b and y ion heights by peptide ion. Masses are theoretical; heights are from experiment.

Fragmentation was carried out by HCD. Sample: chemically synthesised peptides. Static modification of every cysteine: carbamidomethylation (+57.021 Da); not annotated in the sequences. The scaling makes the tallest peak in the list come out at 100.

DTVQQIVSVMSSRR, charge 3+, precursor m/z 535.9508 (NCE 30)
175.119 : 6 y1
217.082 : 19 b2
316.150 : 2 b3
411.716 : 8 y7++
444.209 : 1 b4
461.250 : 19 y8++
517.792 : 26 y9++
581.822 : 62 y10++
645.851 : 100 y11++
695.385 : 56 y12++
822.425 : 1 y7
921.493 : 1 y8

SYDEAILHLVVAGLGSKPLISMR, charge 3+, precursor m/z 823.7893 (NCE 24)
566.209 : 20 b5
679.293 : 20 b6
716.412 : 60 y6
770.966 : 20 y15++
839.495 : 80 y16++
896.037 : 100 y17++
952.579 : 40 y18++
988.098 : 20 y19++
1110.133 : 40 y21++

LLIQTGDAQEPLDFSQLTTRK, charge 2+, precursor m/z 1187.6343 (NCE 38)
227.175 : 88 b2
303.214 : 7 y2
340.259 : 13 b3
404.262 : 10 y3
505.309 : 16 y4
618.393 : 13 y5
746.452 : 7 y6
833.484 : 20 y7
980.552 : 77 y8
1095.579 : 13 y9
1305.716 : 100 y11
1434.759 : 18 y12
1562.817 : 10 y13
1633.854 : 12 y14
1805.903 : 5 y16

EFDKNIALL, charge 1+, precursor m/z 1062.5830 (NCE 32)
277.118 : 7 b2
392.145 : 10 b3
520.240 : 28 b4
634.283 : 100 b5
671.445 : 10 y6
747.367 : 89 b6
818.404 : 53 b7
931.488 : 39 b8

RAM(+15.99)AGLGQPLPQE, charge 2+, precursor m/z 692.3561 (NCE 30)
148.060 : 9 y1
276.119 : 8 y2
373.172 : 100 y3
401.205 : 4 b8++
449.732 : 6 b9++
486.256 : 2 y4
503.239 : 2 b5
583.309 : 7 y5
616.324 : 6 b6
673.345 : 2 b7
801.404 : 33 b8
898.456 : 2 b9
1011.540 : 66 b10

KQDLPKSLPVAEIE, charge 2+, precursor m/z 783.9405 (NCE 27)
148.060 : 9 y1
257.161 : 3 b2
261.145 : 31 y2
372.188 : 10 b3
390.187 : 4 y3
461.224 : 5 y4
485.272 : 29 b4
504.298 : 1 b9++
553.832 : 8 b10++
582.325 : 2 b5
589.351 : 13 b11++
653.872 : 100 b12++
657.345 : 18 y6
710.420 : 56 b6
770.429 : 2 y7
797.452 : 2 b7
910.536 : 24 b8
1007.588 : 1 b9
1082.609 : 12 y10
1106.657 : 11 b10
1177.694 : 9 b11
1195.693 : 3 y11
1306.737 : 15 b12
1310.720 : 3 y12
1438.779 : 1 y13

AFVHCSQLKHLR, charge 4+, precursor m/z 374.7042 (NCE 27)
175.119 : 8 y1
213.135 : 8 y3++
219.113 : 4 b2
277.182 : 2 y4++
288.203 : 7 y2
333.724 : 2 y5++
393.545 : 100 y9+++
425.262 : 30 y3
426.568 : 39 y10+++
441.269 : 7 y7++
475.591 : 24 y11+++
521.285 : 50 y8++
553.357 : 12 y4
589.814 : 54 y9++
639.348 : 4 y10++
666.441 : 5 y5
794.500 : 2 y6
881.532 : 5 y7
1041.562 : 4 y8

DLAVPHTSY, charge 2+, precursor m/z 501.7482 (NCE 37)
182.081 : 8 y1
229.118 : 100 b2
269.113 : 2 y2
300.155 : 33 b3
370.161 : 4 y3
507.220 : 31 y4
604.273 : 74 y5
703.341 : 7 y6
774.378 : 5 y7

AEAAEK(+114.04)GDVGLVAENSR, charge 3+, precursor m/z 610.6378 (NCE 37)
175.119 : 9 y1
201.087 : 44 b2
262.151 : 3 y2
272.124 : 18 b3
343.161 : 5 b4
376.194 : 21 y3
472.204 : 4 b5
505.237 : 32 y4
576.274 : 100 y5
578.286 : 1 b11++
675.342 : 66 y6
714.342 : 6 b6
771.363 : 5 b7
788.426 : 10 y7
845.448 : 39 y8
886.390 : 5 b8
944.516 : 11 y9
1042.480 : 7 b10
1059.543 : 6 y10
1116.564 : 20 y11
1155.564 : 2 b11
1358.702 : 1 y12

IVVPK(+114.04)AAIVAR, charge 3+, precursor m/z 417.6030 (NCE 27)
175.119 : 3 y1
213.160 : 31 b2
246.156 : 4 y2
312.228 : 4 b3
345.224 : 16 y3
421.764 : 3 y7++
458.309 : 15 y4
470.290 : 100 y8++
519.825 : 30 y9++
529.346 : 14 y5
600.383 : 15 y6
793.493 : 2 b7
842.521 : 5 y7
939.573 : 6 y8

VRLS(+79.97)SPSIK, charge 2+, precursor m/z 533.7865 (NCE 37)
147.113 : 100 y1
256.177 : 15 b2
260.197 : 25 y2
347.229 : 5 y3
369.261 : 5 b3
444.282 : 15 y4
531.314 : 7 y5
536.259 : 3 b4
623.291 : 10 b5
807.376 : 14 b7

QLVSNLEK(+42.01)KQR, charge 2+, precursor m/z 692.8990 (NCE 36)
175.119 : 16 y1
242.150 : 31 b2
303.178 : 9 y2
341.218 : 15 b3
431.272 : 10 y3
522.793 : 10 y8++
572.328 : 5 y9++
601.378 : 27 y4
730.421 : 30 y5
843.505 : 23 y6
957.548 : 26 y7
1044.580 : 100 y8
1143.648 : 70 y9

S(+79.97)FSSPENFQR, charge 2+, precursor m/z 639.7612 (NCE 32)
175.119 : 9 y1
303.178 : 4 y2
315.074 : 9 b2
395.696 : 12 y6++
402.106 : 3 b3
439.212 : 2 y7++
450.246 : 5 y3
564.289 : 11 y4
693.331 : 8 y5
790.384 : 100 y6
877.416 : 29 y7
964.448 : 19 y8